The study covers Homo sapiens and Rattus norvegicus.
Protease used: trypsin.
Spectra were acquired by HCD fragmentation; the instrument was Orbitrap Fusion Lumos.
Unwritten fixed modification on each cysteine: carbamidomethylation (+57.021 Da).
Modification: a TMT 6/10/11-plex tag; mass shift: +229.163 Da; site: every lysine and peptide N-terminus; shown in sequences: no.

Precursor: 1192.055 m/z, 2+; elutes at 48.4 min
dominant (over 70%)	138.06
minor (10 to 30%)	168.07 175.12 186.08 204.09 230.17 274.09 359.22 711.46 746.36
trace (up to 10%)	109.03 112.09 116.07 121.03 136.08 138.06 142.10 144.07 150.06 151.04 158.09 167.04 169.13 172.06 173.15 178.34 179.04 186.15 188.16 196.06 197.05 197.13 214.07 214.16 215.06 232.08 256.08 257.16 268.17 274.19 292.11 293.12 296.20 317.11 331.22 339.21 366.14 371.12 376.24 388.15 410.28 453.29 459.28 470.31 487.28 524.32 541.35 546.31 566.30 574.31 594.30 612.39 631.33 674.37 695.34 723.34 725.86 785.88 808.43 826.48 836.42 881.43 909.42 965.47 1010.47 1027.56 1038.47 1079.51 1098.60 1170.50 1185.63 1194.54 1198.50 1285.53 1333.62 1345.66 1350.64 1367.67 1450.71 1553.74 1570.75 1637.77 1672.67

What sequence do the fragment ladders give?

For the precursor at m/z 1192.055 in charge state 2+, the neutral mass is 2382.095 Da.

y series read C-terminus first; origin at water plus a proton (19.018):
y1 175.12: +156.10 = R
y2 274.19: +99.07 = V
y4 470.31: +196.12 = a mass that would fit P + V
y5 541.35: +71.04 = A
y6 612.39: +71.04 = A
y7 711.46: +99.07 = V
y8 826.48: +115.02 = D
y10 1027.56: +201.08 = a mass that would fit N + S
y11 1098.60: +71.04 = A
y12 1185.63: +87.03 = S
y13 1345.66: +160.03 = C(+57.02)
y15 1637.77: +292.11 = a mass that would fit E + Y
Taking the last y ion from MH+ leaves 745.33 = a gap of unknown composition

Start at 1.007 (a proton) and follow the b series from the N-terminus:
b1 359.22: +358.21 = E with the terminal +229.16
b2 487.28: +128.06 = Q
b3 574.31: +87.03 = S
b4 631.33: +57.02 = G
b5 746.36: +115.03 = D
b6 909.42: +163.06 = Y
b7 1038.47: +129.05 = E
b8 1198.50: +160.03 = C(+57.02)
b9 1285.53: +87.03 = S
b ion 1672.67: +387.14 = a gap of unknown composition

Partial sequence: EQSGDYECSA{201.08}DVAA{196.12}VR.

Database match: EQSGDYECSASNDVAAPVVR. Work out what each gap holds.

201.08 Da is SN, whose residues add up to 201.075.
196.12 Da is PV, whose residues add up to 196.121.
Peptide mass: 2382.096 Da (calculated).

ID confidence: very strong
Annotated peaks: 112.09 (imm. R-NH3), 136.08 (imm. Y), 158.09 (y1-NH3), 175.12 (y1), 230.17 (tag ion), 257.16 (y2-NH3), 268.17 (int APV), 274.19 (y2), 296.20 (int PVV), 317.11 (int SND), 331.22 (a1), 339.21 (int VAAP), 359.22 (b1), 388.15 (int QSGD), 453.29 (y4-NH3), 459.28 (a2), 470.31 (y4), 487.28 (b2), 524.32 (y5-NH3), 541.35 (y5), 546.31 (a3), 574.31 (b3), 612.39 (y6), 631.33 (b4), 711.46 (y7), 746.36 (b5), 826.48 (y8), 881.43 (a6), 909.42 (b6), 1010.47 (a7), 1027.56 (y10), 1038.47 (b7), 1098.60 (y11), 1170.50 (a8), 1185.63 (y12), 1198.50 (b8), 1285.53 (b9), 1345.66 (y13), 1637.77 (y15), 1672.67 (b13)